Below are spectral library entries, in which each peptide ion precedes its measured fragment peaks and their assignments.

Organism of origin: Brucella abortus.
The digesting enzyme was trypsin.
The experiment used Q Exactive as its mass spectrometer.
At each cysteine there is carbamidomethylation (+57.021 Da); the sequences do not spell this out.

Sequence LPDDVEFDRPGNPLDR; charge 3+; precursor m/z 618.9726
120.082 / 0.026 <immonium F>,
138.050 / 0.018,
147.905 / 0.018,
156.442 / 0.019,
175.120 / 0.354 <y1>,
183.142 / 0.089,
185.102 / 0.140,
201.124 / 0.038 <int(VE-CO)>,
211.302 / 0.120,
213.088 / 0.203 <int(PD)>,
229.120 / 0.025 <int(VE)>,
273.119 / 0.022 <y2-NH3>,
328.114 / 0.302 <int(PDD)>,
399.189 / 0.095,
427.186 / 0.062 <int(PDDV)>,
441.201 / 0.037 <b4>,
462.755 / 0.296 <y8++>,
463.765 / 0.027,
500.286 / 0.033 <y4>,
506.263 / 0.028,
520.272 / 0.071 <y9++>,
526.773 / 0.019,
554.264 / 0.023,
554.767 / 0.065,
556.233 / 0.032,
575.317 / 0.075,
581.277 / 0.408 <y15+++>,
593.804 / 0.246 <y10++>,
610.840 / 0.026,
639.341 / 0.059,
640.334 / 0.023,
658.325 / 0.413 <y11++>,
707.860 / 0.429 <y12++>,
756.859 / 0.021 <y13-NH3++>,
765.372 / 0.577 <y13++>,
768.405 / 0.101 <y7>,
769.393 / 0.036,
813.888 / 0.022 <y14-H2O++>,
814.388 / 0.070,
814.878 / 0.034,
822.887 / 1.000 <y14++>,
824.401 / 0.089,
840.454 / 0.029,
851.421 / 0.024,
871.411 / 0.544 <y15++>,
1022.524 / 0.026,
1023.547 / 0.036,
1086.525 / 0.023,
1141.531 / 0.022,
1142.553 / 0.026,
1169.583 / 0.026 <y10-NH3>,
1214.641 / 0.030,
1240.595 / 0.024,
1355.623 / 0.031 <b12>,
1470.675 / 0.068,
1471.639 / 0.032,
1567.701 / 0.031
How sure: 0.99

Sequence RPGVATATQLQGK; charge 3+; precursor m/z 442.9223
129.098 / 0.781,
130.087 / 0.306 <y1-NH3>,
136.076 / 0.089,
145.097 / 0.196 <int(AT-CO)>,
147.113 / 0.272 <y1>,
155.082 / 0.231 <int(PG)>,
173.092 / 0.090 <int(AT)>,
186.124 / 0.176 <y2-H2O>,
197.129 / 0.068,
204.135 / 0.527 <y2>,
209.104 / 0.060,
210.982 / 0.258,
221.085 / 0.198,
225.123 / 0.062,
230.114 / 0.260 <int(TQ)>,
239.096 / 0.442,
241.120 / 0.153,
242.150 / 0.085 <int(QL)>,
268.669 / 0.094,
282.667 / 0.231 <b6-H2O++>,
288.203 / 0.080,
291.670 / 0.080 <b6++>,
298.656 / 0.078,
299.061 / 0.081,
301.129 / 0.069,
304.188 / 0.281,
311.184 / 0.368 <b3>,
314.182 / 0.270 <y3-H2O>,
315.167 / 0.468 <y3-NH3>,
318.183 / 0.074 <b7-H2O++>,
332.193 / 0.431 <y3>,
354.157 / 0.079,
362.165 / 0.083,
364.209 / 0.093 <y7-H2O++>,
368.711 / 0.064 <b8-H2O++>,
372.168 / 0.077,
377.223 / 0.091,
382.257 / 0.370 <a4>,
410.251 / 0.933 <b4>,
431.249 / 0.062,
432.740 / 0.162 <b9-H2O++>,
445.278 / 0.920 <y4>,
446.276 / 0.061,
453.295 / 0.446 <a5>,
454.212 / 0.222,
481.293 / 1.000 <b5>,
509.225 / 0.146,
514.300 / 0.274,
538.311 / 0.207,
554.345 / 0.226 <a6>,
555.329 / 0.209,
556.313 / 0.573 <y5-NH3>,
564.325 / 0.713 <b6-H2O>,
573.339 / 0.380 <y5>,
582.339 / 0.544 <b6>,
625.376 / 0.396 <a7>,
635.357 / 0.077 <b7-H2O>,
653.375 / 0.434 <b7>,
674.383 / 0.605 <y6>,
727.413 / 0.078 <y7-H2O>,
736.407 / 0.178 <b8-H2O>,
745.418 / 0.323 <y7>,
846.469 / 0.073 <y8>,
864.468 / 0.061 <b9-H2O>
How sure: 0.99